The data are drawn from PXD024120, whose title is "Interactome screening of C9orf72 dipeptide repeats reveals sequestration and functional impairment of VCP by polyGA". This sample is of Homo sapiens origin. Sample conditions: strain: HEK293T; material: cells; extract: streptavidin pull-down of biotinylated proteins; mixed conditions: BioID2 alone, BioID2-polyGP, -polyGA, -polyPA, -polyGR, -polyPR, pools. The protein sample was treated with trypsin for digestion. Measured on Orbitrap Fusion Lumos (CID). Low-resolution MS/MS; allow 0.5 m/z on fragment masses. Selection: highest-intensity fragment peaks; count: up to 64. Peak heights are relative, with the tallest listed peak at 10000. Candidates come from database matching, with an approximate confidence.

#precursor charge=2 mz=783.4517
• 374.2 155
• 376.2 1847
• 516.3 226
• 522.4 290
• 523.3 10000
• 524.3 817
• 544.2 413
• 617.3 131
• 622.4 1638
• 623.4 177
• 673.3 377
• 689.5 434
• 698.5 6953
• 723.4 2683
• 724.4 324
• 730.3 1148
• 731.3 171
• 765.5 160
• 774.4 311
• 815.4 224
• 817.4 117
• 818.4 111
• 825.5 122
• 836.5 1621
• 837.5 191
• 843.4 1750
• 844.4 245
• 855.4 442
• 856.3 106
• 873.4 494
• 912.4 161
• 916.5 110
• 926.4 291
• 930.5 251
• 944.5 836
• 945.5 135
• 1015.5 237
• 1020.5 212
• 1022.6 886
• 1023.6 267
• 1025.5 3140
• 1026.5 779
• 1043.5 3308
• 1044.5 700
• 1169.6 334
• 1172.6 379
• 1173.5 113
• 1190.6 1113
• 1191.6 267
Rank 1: GIPEFWLTVFK[TMT6plex]
How sure: secure, 99%
Other candidates: none in contention
Monoisotopic mass: 1564.8856 Da; Error: +2.0 ppm; Explained intensity: 91%; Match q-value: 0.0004; Source protein: Nucleosome assembly protein 1-like 1 (NAP1L1, P55209); Residues: 166-176; Precursor neutral mass: 1564.889 Da; Residues whose order the peaks leave open: G1-I2, P3-E4
Labelled peaks:
376.2  y1
516.3  a5
523.3  y2
524.3  y2 13C
544.2  b5
622.4  y3
623.4  y3 13C
698.5  y9^2+
723.4  y4
724.4  y4 13C
730.3  b6
731.3  b6 13C
774.4  precursor-18^2+
815.4  a7
836.5  y5
837.5  y5 13C
843.4  b7
844.4  b7 13C
926.4  b8-18
944.5  b8
945.5  b8 13C
1015.5  a9
1022.6  y6
1023.6  y6 13C
1025.5  b9-18
1043.5  b9
1044.5  b9 13C
1169.6  y7
1172.6  b10-18
1173.5  b10-18 13C
1190.6  b10
1191.6  b10 13C